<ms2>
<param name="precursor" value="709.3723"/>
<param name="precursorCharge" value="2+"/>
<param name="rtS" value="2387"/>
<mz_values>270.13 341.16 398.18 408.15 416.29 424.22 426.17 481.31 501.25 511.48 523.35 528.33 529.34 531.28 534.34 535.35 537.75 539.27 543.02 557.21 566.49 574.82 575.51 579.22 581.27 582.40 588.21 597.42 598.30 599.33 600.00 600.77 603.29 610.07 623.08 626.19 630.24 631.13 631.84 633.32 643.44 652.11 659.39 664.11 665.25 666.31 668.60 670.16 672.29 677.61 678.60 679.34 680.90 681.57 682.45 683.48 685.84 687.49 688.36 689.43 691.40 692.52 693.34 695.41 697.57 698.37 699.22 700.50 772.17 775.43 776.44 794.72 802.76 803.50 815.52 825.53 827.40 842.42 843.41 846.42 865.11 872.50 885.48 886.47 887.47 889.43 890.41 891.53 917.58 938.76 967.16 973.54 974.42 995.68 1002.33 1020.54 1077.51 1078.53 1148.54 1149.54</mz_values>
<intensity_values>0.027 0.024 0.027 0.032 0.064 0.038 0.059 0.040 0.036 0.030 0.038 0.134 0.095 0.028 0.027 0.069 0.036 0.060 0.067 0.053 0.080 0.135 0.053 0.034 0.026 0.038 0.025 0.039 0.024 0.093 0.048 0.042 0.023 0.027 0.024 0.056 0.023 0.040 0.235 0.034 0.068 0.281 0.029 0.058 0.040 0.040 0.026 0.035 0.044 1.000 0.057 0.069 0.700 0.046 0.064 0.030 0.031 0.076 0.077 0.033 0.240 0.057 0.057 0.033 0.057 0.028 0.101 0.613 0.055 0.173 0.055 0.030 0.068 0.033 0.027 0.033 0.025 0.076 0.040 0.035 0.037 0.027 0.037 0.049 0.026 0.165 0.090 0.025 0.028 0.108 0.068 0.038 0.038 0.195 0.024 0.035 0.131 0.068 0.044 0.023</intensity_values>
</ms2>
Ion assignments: 416.29 (y3 +LKR), 531.28 (y4 +D), 775.43 (y6 +PM(ox)), 889.43 (y7 +N), 1020.54 (y8 +M), 1077.51 (y9 +G), 1148.54 (y10 +A), 574.82 (y10^2), 680.90 (y12^2 +VI), 270.13 (b3 +GVI), 341.16 (b4 +A), 529.34 (b6 +GM), 700.50 (p-H2O^2), 776.44 (y6+i), 890.41 (y7+i), 1078.53 (y9+i), 1149.54 (y10+i)
Putative peptide: GVIAGMNPM(ox)DLKR [0.99]
Mods: oxidation on M9
Chemical formula: C59H104N18O18S2
Precursor mass error: +5.9 ppm
Matched intensity: 31%
Cleavages seen: 8 of 12
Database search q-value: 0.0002
Source protein: Chaperonin GroEL (groEL, A0A1E7YW66)

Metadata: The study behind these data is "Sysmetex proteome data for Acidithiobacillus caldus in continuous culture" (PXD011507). Sample organism: Acidithiobacillus caldus. Conditions of this sample: strain: DSM 8584; genome: GCF_000175575.2; setting: axenic continuous culture, 38 °C; medium: Mackintosh basal salt medium with 5 mM potassium tetrathionate, pH 2.0. The digestion used trypsin. Spectra were acquired by CID fragmentation; the instrument was LTQ Orbitrap Elite. MS2 resolution: low (0.5 m/z tolerance).